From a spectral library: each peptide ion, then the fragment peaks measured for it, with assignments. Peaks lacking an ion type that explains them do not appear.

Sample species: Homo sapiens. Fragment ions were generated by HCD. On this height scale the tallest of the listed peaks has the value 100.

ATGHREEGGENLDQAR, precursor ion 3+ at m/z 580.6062
peak(145.0971, 34)[a2]  peak(167.0931, 7)[int. GH-CO]  peak(173.0917, 18)[b2]
peak(175.1187, 39)[y1]  peak(187.0715, 8)[int. EG]  peak(195.0874, 8)[int. GH]
peak(216.0980, 11)[int. EN-CO]  peak(226.0818, 23)[int. EN-H2O]  peak(244.0923, 18)[int. EN]
peak(246.1555, 16)[y2]  peak(357.1884, 13)[y3-NH3]  peak(374.2140, 97)[y3]
peak(391.1850, 7)[b7++]  peak(419.6951, 8)[b8++]  peak(448.2031, 12)[b9++]
peak(489.2406, 82)[y4]  peak(512.7245, 20)[b10++]  peak(569.7462, 20)[b11++]
peak(602.3242, 62)[y5]  peak(687.3221, 20)[y12++]  peak(699.3448, 8)[y6-NH3]
peak(716.3669, 39)[y6]  peak(755.8561, 12)[y13++]  peak(775.3642, 10)[y14-H2O++]
peak(775.8506, 22)[y14-NH3++]  peak(784.3630, 100)[y14++]  peak(834.8874, 19)[y15++]
peak(895.4045, 12)[b9]  peak(959.4523, 13)[y9]  peak(1024.4427, 14)[b10]
peak(1138.4879, 13)[b11]
Estimated confidence: near certain, 99%

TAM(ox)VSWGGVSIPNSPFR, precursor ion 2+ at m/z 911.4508
peak(120.0808, 11)[Imm-F]  peak(155.0815, 3)[b2-H2O]  peak(159.0918, 6)[Imm-W]
peak(173.0923, 9)[b2]  peak(173.1286, 5)[int. SI-CO]  peak(175.1189, 18)[y1]
peak(183.1135, 4)[int. SI-H2O]  peak(185.0921, 4)[int. SP]  peak(201.1234, 10)[int. SI]
peak(212.1033, 5)[int. PN]  peak(219.0793, 5)[int. AM(ox)]  peak(219.1156, 16)[int. M(ox)V-CO]
peak(247.1107, 12)[int. M(ox)V]  peak(256.1278, 7)[b3-CH4SO]  peak(299.1362, 7)[int. PNS]
peak(302.1167, 5)[b3-H2O]  peak(316.1317, 5)[int. M(ox)VS-H2O]  peak(320.1274, 40)[b3]
peak(334.1412, 6)[int. M(ox)VS]  peak(402.2144, 9)[y3-NH3]  peak(419.2436, 10)[y3]
peak(442.2302, 8)[b5-CH4SO]  peak(674.2974, 5)[b6-H2O]  peak(700.3373, 14)[y6-NH3]
peak(717.3672, 100)[y6]  peak(830.4552, 10)[y7]  peak(917.4836, 40)[y8]
peak(1073.5725, 24)[y10]  peak(1113.5725, 6)[y11-NH3]  peak(1130.5942, 75)[y11]
peak(1316.6733, 36)[y12]  peak(1386.6674, 5)[y13-NH3]  peak(1403.7065, 42)[y13]
peak(1502.7881, 11)[y14]
Estimated confidence: near certain, 99%